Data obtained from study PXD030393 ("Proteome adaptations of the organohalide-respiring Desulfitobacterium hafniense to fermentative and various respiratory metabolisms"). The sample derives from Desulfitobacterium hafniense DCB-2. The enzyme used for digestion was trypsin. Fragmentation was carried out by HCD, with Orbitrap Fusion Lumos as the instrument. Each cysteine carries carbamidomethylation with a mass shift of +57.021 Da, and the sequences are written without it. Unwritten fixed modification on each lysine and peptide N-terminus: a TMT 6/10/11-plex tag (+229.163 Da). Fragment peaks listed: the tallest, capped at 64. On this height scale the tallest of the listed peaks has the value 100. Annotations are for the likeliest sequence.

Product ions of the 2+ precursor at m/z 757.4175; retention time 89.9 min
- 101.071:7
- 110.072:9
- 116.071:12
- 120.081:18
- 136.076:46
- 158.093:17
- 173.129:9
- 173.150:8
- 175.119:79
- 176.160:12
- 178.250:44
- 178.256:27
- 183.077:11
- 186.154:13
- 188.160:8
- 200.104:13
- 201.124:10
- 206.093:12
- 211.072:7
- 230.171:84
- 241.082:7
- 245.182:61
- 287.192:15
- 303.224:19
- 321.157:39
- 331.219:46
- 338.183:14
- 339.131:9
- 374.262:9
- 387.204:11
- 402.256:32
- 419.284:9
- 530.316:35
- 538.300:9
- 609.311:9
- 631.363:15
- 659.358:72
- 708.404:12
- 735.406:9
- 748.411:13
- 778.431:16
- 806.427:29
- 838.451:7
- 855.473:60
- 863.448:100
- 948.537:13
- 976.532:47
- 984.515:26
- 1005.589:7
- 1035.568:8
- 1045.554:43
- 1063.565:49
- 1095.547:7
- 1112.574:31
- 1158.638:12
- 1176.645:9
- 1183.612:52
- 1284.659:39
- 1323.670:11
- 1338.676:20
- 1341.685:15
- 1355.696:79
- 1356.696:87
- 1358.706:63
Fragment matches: 175.119 (y1 +R), 338.183 (y2 +Y), 538.300 (y4 +SI), 708.404 (y6 +GL), 855.473 (y7 +F), 984.515 (y8 +E), 1112.574 (y9 +Q), 1183.612 (y10 +A), 331.219 (b1 +T), 402.256 (b2 +A), 530.316 (b3 +Q), 659.358 (b4 +E), 806.427 (b5 +F), 863.448 (b6 +G), 976.532 (b7 +L), 1063.565 (b8 +S), 1176.645 (b9 +I), 158.093 (y1-NH3), 321.157 (y2-NH3), 838.451 (y7-NH3), 1095.547 (y9-NH3), 1045.554 (b8-H2O), 1158.638 (b9-H2O), 303.224 (a1), 374.262 (a2), 631.363 (a4), 778.431 (a5), 948.537 (a7), 1035.568 (a8), 748.411 (prec-H2O 2+), 173.129 (int LS-CO), 200.104 (int AQ), 201.124 (int LS), 101.071 (immonium Q), 120.081 (immonium F), 136.076 (immonium Y), 230.171 (tag ion)
Peptide call: TAQEFGLSIYR (99%)
Mods: only the fixed ones
Formula: C66[13C]4H109N16[15N]O20
Monoisotopic mass: 1512.8139 Da
Explained intensity: 64%
Bond coverage: 10 of 10
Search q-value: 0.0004
Source protein: uroporphyrinogen-III C-methyltransferase (Dhaf_3353, B8G2M1)
Protein's organism: Desulfitobacterium hafniense
Order not fixed by the main ion series: none